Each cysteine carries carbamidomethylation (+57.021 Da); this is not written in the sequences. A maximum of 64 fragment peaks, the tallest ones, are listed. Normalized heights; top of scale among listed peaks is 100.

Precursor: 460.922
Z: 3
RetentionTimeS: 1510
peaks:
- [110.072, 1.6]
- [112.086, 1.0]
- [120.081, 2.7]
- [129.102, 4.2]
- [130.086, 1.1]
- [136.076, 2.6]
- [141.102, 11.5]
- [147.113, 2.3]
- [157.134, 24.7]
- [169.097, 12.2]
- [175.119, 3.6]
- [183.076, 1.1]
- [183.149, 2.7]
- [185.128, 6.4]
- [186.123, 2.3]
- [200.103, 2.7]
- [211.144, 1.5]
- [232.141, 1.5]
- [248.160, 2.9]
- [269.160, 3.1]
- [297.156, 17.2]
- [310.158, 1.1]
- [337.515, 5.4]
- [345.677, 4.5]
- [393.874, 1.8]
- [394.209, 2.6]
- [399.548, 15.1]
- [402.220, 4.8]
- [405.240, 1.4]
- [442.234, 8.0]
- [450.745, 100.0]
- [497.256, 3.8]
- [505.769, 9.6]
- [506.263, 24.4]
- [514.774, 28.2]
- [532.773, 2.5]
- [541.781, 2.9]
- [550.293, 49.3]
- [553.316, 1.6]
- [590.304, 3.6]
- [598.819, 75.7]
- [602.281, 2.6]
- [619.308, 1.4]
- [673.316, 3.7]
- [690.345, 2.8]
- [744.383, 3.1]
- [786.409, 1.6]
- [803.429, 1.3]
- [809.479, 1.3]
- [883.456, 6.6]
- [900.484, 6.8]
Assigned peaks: imm. R-17 (112.086), internal PA-28 (141.102), a2 (157.134), internal PA (169.097), y1 (175.119), internal LP-28 (183.149), b2 (185.128), internal AQ (200.103), internal LP (211.144), y2 (232.141), internal PAQ (297.156), y5^2+ (310.158), y6^2+ (345.677), internal PAQP (394.209), y11^3+ (399.548), y7^2+ (402.220), y8-17^2+ (442.234), y8^2+ (450.745), y9-17^2+ (506.263), y9^2+ (514.774), y10-17^2+ (541.781), y10^2+ (550.293), y11-17^2+ (590.304), y11^2+ (598.819), y5-17 (602.281), y5 (619.308), y6-17 (673.316), y6 (690.345), y7-17 (786.409), y7 (803.429), y8-17 (883.456), y8 (900.484)
Best match: ALPAQPLACARGR
Posterior probability: 0.99
Formula: C58H101N21O16S
Matched intensity: 89%
Cleavages seen: 9 of 12
Precursor neutral mass: 1379.744 Da
Residues the ladder does not order: A1-L2, C9-R11

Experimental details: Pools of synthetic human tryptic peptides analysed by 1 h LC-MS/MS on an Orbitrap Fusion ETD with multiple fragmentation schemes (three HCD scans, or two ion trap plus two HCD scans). Sample conditions: run type: standard. The method of fragmentation was HCD. The sample consists of synthetic peptides.